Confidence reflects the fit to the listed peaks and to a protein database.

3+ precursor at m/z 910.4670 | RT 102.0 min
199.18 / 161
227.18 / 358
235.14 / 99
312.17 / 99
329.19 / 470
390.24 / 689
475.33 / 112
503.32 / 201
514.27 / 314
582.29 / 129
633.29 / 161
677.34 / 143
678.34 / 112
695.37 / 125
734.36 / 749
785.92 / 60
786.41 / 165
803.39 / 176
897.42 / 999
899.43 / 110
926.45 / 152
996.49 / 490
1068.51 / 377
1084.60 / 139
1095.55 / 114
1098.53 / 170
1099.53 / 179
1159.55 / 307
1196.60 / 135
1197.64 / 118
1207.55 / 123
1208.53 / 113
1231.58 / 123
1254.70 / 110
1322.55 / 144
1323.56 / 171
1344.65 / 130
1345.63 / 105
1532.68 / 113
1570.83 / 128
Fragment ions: y3 +PGR (329.19); y5 +GQ (514.27); y6 +Y (677.34); y7 +G (734.36); y8 +Y (897.42); y9 +V (996.49); y10 +Y (1159.55); y12 +NA (1344.65); y14 +GM (1532.68); b2 +LI (227.18); b3 +Y (390.24); b4 +L (503.32); b11 (1084.60); b13 +IG (1254.70); b16 +MNA (1570.83); y3-NH3 (312.17); a2 (199.18); a4 (475.33)
Likeliest peptide: LIYLPLGGAGEIGMNAYVYGYGQPGR
ID confidence: high
Elemental formula: C126H189N31O35S
Calculated mass: 2728.3683 Da
Precursor mass error: +4.0 ppm
Cleavages seen: 14 of 25
Protein: Beta-lactamase domain protein (Pden_2228, A1B476)
Neutral mass: 2728.379 Da
Order not shown by the fragments: P5-E11, N15-A16, G22-Q23, P24-R26

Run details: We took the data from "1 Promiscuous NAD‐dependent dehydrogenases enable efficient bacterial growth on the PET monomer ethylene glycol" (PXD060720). Source organism: Paracoccus denitrificans SD1. Sample conditions: material: cells. Digestion enzyme: trypsin. Fragmentation was carried out by HCD, with Orbitrap Exploris 480 as the instrument.